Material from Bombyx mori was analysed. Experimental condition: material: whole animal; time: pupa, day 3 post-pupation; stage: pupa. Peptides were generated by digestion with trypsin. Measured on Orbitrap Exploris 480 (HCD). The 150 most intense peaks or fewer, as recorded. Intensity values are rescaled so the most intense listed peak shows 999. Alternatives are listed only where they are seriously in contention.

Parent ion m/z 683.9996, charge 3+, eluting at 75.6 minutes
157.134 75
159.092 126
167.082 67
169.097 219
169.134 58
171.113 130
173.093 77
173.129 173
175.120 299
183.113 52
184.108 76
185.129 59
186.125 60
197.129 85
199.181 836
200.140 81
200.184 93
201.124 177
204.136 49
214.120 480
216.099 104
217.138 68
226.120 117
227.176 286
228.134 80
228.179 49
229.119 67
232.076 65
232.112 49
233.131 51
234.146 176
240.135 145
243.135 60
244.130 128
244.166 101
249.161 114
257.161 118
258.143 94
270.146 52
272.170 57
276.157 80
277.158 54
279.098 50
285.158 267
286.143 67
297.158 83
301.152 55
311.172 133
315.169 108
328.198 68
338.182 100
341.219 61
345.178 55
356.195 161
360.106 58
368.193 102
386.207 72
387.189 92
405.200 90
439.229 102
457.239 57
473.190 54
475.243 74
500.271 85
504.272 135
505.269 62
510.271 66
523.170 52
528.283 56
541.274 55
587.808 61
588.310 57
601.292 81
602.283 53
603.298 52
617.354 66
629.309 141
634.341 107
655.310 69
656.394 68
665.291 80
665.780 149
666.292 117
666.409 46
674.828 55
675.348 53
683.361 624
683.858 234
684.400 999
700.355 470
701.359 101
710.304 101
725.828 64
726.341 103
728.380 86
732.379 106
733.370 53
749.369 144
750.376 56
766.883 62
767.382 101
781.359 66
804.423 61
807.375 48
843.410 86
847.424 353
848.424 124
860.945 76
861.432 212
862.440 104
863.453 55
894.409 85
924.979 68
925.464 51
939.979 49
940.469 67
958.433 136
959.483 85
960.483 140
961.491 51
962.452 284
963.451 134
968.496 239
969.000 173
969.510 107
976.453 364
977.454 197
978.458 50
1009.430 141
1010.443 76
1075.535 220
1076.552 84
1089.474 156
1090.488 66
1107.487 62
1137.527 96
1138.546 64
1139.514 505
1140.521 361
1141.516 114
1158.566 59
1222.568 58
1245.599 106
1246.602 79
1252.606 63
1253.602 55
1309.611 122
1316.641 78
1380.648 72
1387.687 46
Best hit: AAAAAATAAASM(ox)IDFPGAHYR
P(correct): 0.99
Modified residues: oxidation on M12; Chemical formula: C89H136N26O28S; Theoretical neutral mass: 2048.9738 Da; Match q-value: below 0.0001; Protein: Trifunctional purine biosynthetic protein adenosine-3 (A0A8R1WJ54); Protein's organism: Bombyx mori
What each peak is: b3 = 214.120, y6 = 700.355, y7 = 847.424, y1 = 175.120, y8 = 962.452, b4 = 285.158, y9 = 1075.535, b5 = 356.195, y8 13C = 963.451, int. AAT = 244.130, y7 13C = 848.424, y11 = 1309.611, a4 = 257.161, int. PGA = 226.120, int. AAAT = 315.169, y11-CH4SO = 1245.599, y13 2+ = 726.341, y6 13C = 701.359, y2 = 338.182, y11-CH4SO 13C = 1246.602, y12-CH4SO = 1316.641, y3 = 475.243, y12 = 1380.648, y11 2+ = 655.310, a5 = 328.198, b7-H2O = 510.271, a3 = 186.125, y10-CH4SO = 1158.566, y10 = 1222.568, b7 = 528.283, int. AAAS = 301.152, y5 = 603.298, y13-CH4SO = 1387.687